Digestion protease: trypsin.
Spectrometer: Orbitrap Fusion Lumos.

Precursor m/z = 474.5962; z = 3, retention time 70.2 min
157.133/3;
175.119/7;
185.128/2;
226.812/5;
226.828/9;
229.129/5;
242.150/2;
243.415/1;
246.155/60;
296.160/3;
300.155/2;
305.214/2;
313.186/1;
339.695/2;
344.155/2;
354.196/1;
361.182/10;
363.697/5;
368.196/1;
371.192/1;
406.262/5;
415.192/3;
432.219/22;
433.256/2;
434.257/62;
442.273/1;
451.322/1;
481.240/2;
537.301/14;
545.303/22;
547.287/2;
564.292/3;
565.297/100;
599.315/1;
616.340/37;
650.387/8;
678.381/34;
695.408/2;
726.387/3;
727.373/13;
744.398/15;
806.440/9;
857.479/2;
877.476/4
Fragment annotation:
* 175.119 = y1
* 246.155 = y2
* 361.182 = y3
* 432.219 = y4
* 545.303 = y5
* 616.340 = y6
* 744.398 = y7
* 857.479 = y8
* 434.257 = b1
* 565.297 = b2
* 678.381 = b3
* 806.440 = b4
* 877.476 = b5
* 229.129 = y2-NH3
* 344.155 = y3-NH3
* 415.192 = y4-NH3
* 599.315 = y6-NH3
* 726.387 = y7-H2O
* 727.373 = y7-NH3
* 363.697 = y7-H2O²⁺
* 547.287 = b2-H2O
* 406.262 = a1
* 537.301 = a2
* 650.387 = a3
* 157.133 = int(AL-CO)
* 185.128 = int(AL)
* 242.150 = int(IQ)
* 300.155 = int(LAD)
* 313.186 = int(IQA)
* 371.192 = int(ALAD)
* 305.214 = intact tag
Possible peptides:
1. (+304.21)-EMIQALADAR (0.99)
Modified residues: a TMTpro tag on the N-terminus
Theoretical neutral mass: 1420.7669 Da
Intensity explained: 93%
Neutral mass: 1420.767 Da
Stretches of unproven order: none